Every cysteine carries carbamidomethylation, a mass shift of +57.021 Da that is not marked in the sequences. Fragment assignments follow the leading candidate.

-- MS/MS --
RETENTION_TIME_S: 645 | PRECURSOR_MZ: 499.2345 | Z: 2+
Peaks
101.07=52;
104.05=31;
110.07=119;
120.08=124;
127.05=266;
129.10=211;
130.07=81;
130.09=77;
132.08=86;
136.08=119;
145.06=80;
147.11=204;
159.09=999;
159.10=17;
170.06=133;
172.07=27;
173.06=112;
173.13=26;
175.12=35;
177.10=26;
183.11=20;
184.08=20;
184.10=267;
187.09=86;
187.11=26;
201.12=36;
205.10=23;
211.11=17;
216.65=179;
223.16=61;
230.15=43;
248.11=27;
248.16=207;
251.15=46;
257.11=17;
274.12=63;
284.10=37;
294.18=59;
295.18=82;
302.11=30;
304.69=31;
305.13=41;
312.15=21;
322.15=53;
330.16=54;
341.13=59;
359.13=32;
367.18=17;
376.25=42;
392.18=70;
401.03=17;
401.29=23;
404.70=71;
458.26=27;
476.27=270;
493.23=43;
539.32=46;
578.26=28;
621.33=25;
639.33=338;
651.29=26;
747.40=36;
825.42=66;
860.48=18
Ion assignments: {"159.09": "imm(W)", "639.33": "y4", "476.27": "y3", "129.10": "y1-H2O", "248.16": "y2", "147.11": "y1", "136.08": "imm(Y)", "173.06": "b2", "145.06": "a2", "130.09": "y1-NH3", "404.70": "y5-NH3^2", "392.18": "int(YK[+100.0160])", "825.42": "y5", "274.12": "int(DW-CO)", "341.13": "b3-H2O", "330.16": "int(K[+100.0160]T)", "230.15": "y2-H2O", "493.23": "int(YK[+100.0160]T)", "359.13": "b3", "302.11": "int(DW)", "578.26": "int(WYK[+100.0160])", "458.26": "y3-H2O", "621.33": "y4-H2O", "312.15": "int(K[+100.0160]T-H2O)"}
Leading candidate: GDWYK[+100.0160]TK (prob. 0.99)
PTMs: succinylation on K5; Chemical formula: C46H64N10O15; Mass error: -0.8 ppm; Explained intensity: 58%; Bonds covered: 5 of 6; Protein match: NADH dehydrogenase [ubiquinone] flavoprotein 1, mitochondrial (Ndufv1, Q91YT0); Residues: 60-66; Taxon: Mus musculus; Measured neutral mass: 996.454 Da; Residues the ladder does not order: G1-D2

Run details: Organism: Mus musculus. Conditions of this sample: strain: C57BL/6; material: brain tissue; treatment: sham (saline injection); time: 3 days after surgery; extract: succinyllysine-enriched peptides. Digestion of the proteins employed trypsin. Setup: Q Exactive HF, HCD.